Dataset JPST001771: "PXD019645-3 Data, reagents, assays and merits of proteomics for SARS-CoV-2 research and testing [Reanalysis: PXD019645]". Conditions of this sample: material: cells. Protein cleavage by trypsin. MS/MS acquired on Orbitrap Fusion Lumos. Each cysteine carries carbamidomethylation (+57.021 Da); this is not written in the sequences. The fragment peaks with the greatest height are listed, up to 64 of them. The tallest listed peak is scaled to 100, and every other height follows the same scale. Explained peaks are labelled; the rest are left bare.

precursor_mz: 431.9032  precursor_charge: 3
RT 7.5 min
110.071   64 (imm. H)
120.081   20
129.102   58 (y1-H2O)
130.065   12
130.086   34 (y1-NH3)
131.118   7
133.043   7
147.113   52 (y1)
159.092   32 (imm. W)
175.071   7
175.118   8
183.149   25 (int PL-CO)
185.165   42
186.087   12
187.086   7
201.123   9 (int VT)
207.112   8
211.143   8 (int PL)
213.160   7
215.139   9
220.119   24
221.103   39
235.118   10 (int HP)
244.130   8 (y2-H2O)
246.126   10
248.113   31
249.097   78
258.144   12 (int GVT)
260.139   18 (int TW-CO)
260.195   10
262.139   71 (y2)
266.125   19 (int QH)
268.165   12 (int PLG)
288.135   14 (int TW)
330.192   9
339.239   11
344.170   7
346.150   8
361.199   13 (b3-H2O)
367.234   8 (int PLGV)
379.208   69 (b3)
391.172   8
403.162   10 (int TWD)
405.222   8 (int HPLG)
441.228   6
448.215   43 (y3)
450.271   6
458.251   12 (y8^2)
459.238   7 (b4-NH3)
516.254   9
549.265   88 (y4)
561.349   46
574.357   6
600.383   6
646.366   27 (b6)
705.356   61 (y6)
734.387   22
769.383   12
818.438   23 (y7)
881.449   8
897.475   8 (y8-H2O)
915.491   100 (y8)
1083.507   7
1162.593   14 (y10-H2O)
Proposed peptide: LQHPLGVTWDK
Probability correct: 0.99
Error: +0.0 ppm
Bonds covered: 8 of 10
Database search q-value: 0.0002
Observed mass: 1292.688 Da